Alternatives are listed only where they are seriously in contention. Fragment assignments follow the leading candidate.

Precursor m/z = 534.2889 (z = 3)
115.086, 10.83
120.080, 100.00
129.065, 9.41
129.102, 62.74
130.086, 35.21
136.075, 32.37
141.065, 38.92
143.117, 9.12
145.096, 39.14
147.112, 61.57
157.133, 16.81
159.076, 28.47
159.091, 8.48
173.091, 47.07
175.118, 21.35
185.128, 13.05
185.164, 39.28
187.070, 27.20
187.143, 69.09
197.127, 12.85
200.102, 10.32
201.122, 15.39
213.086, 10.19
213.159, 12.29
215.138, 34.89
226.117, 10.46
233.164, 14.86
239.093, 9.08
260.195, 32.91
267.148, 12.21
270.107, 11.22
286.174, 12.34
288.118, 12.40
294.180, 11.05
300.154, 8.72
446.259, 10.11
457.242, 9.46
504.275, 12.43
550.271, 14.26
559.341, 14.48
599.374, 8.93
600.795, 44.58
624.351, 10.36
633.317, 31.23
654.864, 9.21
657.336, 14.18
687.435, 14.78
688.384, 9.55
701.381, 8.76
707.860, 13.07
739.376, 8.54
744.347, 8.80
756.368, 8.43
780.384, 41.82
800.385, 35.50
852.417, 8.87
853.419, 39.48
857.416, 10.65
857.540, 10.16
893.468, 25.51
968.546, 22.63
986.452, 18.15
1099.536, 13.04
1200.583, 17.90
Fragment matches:
y1-H2O: 129.10
y1: 147.11
b7: 800.39
y1-NH3: 130.09
y2: 260.20
y5: 559.34
b2: 200.10
y4: 446.26
y6: 688.38
b8 2+: 457.24
y12 2+: 701.38
Suggested sequence: AQLRDTDLELADLK
Conf.: 99%
Calculated monoisotopic mass: 1599.8468 Da
Intensity explained: 21%
Cleavages seen: 7 of 13
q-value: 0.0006
Source protein: Protein phosphatase 1 regulatory subunit (PPP1R12A, A0A671XEX0)
Position in protein: 989-1002
Precursor neutral mass: 1599.845 Da
Order taken from the database: A1-Q2, L3-D7, A11-D12
Likely co-fragmented peptide: ADTLTLEERDYFK [z=3] - b2 187.07, b3 288.12, y2 294.18, y6 857.42, y7 986.45, y8 1099.54, y9 1200.58

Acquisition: Sample from Sparus aurata. Sample details: material: skin mucus; treatment: hypoxia. Digestion of the proteins employed trypsin. Recorded on Q Exactive.